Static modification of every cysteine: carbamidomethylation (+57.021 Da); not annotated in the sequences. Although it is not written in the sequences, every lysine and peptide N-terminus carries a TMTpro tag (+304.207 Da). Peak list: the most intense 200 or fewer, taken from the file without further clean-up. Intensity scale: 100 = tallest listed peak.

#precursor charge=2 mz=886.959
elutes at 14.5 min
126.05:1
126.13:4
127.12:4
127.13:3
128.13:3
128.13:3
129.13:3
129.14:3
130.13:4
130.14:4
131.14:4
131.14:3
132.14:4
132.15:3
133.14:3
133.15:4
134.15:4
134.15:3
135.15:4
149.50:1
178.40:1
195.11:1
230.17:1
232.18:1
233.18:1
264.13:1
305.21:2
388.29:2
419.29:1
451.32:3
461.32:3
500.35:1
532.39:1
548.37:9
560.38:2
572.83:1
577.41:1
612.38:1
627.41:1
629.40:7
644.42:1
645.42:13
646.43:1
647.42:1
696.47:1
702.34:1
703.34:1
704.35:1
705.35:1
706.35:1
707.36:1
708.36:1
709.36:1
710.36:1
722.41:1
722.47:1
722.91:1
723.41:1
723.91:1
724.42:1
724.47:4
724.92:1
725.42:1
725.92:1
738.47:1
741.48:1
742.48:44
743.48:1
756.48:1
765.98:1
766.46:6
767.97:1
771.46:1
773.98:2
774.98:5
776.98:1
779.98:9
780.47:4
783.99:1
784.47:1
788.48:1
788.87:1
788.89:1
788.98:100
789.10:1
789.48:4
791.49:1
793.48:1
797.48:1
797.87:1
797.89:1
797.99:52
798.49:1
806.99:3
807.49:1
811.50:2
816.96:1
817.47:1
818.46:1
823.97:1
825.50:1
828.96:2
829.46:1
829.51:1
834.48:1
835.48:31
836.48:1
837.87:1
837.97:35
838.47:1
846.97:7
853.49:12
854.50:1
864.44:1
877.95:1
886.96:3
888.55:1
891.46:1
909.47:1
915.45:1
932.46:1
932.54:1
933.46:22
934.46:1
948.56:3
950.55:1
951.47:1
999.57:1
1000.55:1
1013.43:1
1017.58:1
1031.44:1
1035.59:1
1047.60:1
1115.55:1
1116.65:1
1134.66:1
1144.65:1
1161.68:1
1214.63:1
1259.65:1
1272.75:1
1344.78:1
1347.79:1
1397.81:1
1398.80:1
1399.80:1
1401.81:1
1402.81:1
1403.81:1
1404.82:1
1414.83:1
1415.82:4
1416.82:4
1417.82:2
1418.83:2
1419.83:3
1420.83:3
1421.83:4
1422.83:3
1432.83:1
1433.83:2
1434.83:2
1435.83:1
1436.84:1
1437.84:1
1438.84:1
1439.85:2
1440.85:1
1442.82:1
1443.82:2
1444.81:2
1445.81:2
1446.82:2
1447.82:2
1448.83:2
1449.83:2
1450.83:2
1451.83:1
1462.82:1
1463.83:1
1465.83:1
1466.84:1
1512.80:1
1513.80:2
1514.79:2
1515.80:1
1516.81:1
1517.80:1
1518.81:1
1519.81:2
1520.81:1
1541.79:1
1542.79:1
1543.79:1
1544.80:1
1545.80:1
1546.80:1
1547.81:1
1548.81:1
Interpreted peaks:
reporter: 126.13
reporter: 127.12
reporter: 127.13
reporter: 128.13
reporter: 128.13
reporter: 129.13
reporter: 129.14
reporter: 130.13
reporter: 130.14
reporter: 131.14
reporter: 131.14
reporter: 132.14
reporter: 132.15
reporter: 133.14
reporter: 133.15
reporter: 134.15
reporter: 134.15
reporter: 135.15
whole tag: 305.21
y1: 451.32
b1: 461.32
a2: 532.39
y2: 548.37
b2: 560.38
y3-H2O: 627.41
b3-H3PO4: 629.40
y3: 645.42
y3 iso1: 646.43
b3-H2O: 709.36
b3-H2O iso1: 710.36
y4-H2O: 724.47
y4: 742.48
y4 iso1: 743.48
b4-H3PO4: 766.46
y5-H3PO4: 811.50
precursor-H3PO4++: 837.97
precursor-H3PO4++ iso1: 838.47
b4: 864.44
precursor-H2O++: 877.95
precursor++: 886.96
y5-H2O: 891.46
y5: 909.47
b5-H3PO4: 933.46
b5-H3PO4 iso1: 934.46
y6-H3PO4: 948.56
b5-H2O: 1013.43
b5: 1031.44
y7-H3PO4: 1115.55
y8-H3PO4: 1214.63
Match: RVS[+79.9663]HS[+79.9663]PPPK
Match confidence: very strong
Protein match: Serine/arginine repetitive matrix protein 1 (SRRM1, Q8IYB3) | Location: 634-642 | Organism: Homo sapiens | Precursor neutral mass: 1771.903 Da | Residues the ladder does not order: S3-H4

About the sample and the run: Sample from Homo sapiens. Proteins were proteolysed with trypsin. Spectra from Orbitrap Fusion Lumos, fragmentation method HCD.